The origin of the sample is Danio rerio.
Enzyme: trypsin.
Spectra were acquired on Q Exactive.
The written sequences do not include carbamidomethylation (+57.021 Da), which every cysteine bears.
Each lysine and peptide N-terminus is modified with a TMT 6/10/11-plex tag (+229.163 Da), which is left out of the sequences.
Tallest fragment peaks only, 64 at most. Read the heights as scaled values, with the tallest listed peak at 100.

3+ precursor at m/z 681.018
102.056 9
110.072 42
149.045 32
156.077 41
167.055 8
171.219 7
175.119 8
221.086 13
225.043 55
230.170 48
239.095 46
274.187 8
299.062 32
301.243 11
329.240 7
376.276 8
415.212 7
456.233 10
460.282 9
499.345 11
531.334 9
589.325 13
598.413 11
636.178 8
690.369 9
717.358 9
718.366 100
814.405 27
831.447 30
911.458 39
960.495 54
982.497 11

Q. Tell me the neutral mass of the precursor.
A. The expression (m/z − 1.00728) × 3 evaluates to 2040.032 Da.

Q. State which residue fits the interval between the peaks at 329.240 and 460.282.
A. The distance between the peaks is 131.042, which fits the residue mass of methionine (M), 131.040.

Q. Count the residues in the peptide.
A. The peptide is 16 residues long.

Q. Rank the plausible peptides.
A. VMEEIEVAPPQEGEVR [0.99]

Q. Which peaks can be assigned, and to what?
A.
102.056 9 immonium E
110.072 42 unassigned
149.045 32 unassigned
156.077 41 unassigned
167.055 8 unassigned
171.219 7 unassigned
175.119 8 y1
221.086 13 unassigned
225.043 55 unassigned
230.170 48 intact tag
239.095 46 unassigned
274.187 8 y2
299.062 32 unassigned
301.243 11 a1
329.240 7 b1
376.276 8 unassigned
415.212 7 unassigned
456.233 10 y8^2
460.282 9 b2
499.345 11 unassigned
531.334 9 unassigned
589.325 13 b3
598.413 11 unassigned
636.178 8 unassigned
690.369 9 a4
717.358 9 y6
718.366 100 b4
814.405 27 y7
831.447 30 b5
911.458 39 y8
960.495 54 b6
982.497 11 y9

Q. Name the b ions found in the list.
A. b1, b2, b3, b4, b5 and b6.

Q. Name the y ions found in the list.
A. y1, y2, y6, y7, y8 and y9.

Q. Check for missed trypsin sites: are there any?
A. The peptide contains none.

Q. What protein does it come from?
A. Alcohol dehydrogenase 8b isoform X1 (adh8b, A0AC58H0Q9), residues 23 to 38.